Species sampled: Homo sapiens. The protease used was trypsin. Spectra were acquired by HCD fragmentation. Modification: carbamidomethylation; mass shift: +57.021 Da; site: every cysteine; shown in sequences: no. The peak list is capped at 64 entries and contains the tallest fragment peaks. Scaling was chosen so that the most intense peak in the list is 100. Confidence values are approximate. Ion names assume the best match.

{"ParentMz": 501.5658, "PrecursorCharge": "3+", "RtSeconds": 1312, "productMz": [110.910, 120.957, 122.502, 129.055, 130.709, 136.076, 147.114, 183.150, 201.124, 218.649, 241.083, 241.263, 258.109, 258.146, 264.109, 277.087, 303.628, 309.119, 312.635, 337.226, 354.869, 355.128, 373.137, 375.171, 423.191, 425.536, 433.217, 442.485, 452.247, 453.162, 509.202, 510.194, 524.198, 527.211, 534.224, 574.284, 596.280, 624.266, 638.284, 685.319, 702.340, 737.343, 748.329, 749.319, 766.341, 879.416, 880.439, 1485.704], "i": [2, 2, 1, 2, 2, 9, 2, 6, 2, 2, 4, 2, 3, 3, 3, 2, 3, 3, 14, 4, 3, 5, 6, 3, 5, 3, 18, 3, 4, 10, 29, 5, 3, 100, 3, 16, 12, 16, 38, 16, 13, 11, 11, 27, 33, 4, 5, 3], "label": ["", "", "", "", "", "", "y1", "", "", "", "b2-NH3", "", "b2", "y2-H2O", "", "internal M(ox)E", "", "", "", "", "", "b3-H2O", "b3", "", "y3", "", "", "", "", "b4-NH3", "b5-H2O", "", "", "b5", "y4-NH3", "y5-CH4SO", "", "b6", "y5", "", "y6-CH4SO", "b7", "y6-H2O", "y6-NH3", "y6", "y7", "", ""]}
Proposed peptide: QEDPGPIQSQM(ox)EK - 0.99
PTMs: oxidation on M11
Chemical formula: C61H99N17O25S
Calculated mass: 1501.6719 Da
Precursor error: +2.5 ppm
Intensity explained: 72%
Protein: Cyclin-dependent kinase-like 3 (CDKL3, Q8IVW4)